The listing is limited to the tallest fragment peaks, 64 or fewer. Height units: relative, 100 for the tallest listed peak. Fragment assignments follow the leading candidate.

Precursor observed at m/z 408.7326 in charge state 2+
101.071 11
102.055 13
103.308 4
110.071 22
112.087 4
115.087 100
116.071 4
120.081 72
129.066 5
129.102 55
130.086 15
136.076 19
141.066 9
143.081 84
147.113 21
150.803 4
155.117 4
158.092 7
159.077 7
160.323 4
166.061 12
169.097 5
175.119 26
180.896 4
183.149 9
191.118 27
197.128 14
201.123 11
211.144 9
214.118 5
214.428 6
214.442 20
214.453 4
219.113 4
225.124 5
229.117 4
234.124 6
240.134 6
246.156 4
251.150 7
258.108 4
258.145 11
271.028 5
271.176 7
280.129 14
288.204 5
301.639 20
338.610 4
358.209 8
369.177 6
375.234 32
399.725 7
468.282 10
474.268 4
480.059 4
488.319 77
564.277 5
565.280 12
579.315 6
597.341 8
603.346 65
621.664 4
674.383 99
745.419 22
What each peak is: [(175.119, "y1 +R"), (288.204, "y2 +L"), (375.234, "y3 +S"), (488.319, "y4 +L"), (603.346, "y5 +D"), (674.383, "y6 +A"), (745.419, "y7 +A"), (143.081, "b2 +AA"), (214.118, "b3 +A"), (158.092, "y1-NH3"), (271.176, "y2-NH3"), (358.209, "y3-NH3"), (115.087, "a2"), (399.725, "precursor-H2O^2"), (201.123, "internal-LS"), (229.117, "internal-DL"), (258.108, "internal-AAD"), (112.087, "imm(R-NH3)")]
Best match: AAADLSLR
Reliability: 0.99
Could also be: none in contention
Calculated mass: 815.4501 Da
Bonds covered: 7 of 7
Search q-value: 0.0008
From protein: Fetuin-B (fetub.L, A0A1L8GA27)
Location: 43-50
Taxon: Xenopus laevis
Observed mass: 815.451 Da
Order taken from the database: none

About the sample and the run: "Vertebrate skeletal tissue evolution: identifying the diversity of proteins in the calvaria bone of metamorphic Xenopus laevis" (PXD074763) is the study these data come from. Source species: Xenopus laevis. Sample conditions: material: calvaria bone (frontoparietal); time: stage NF60 (metamorphic tadpole). Protease used: trypsin. Run on Q Exactive HF-X, fragmented with HCD.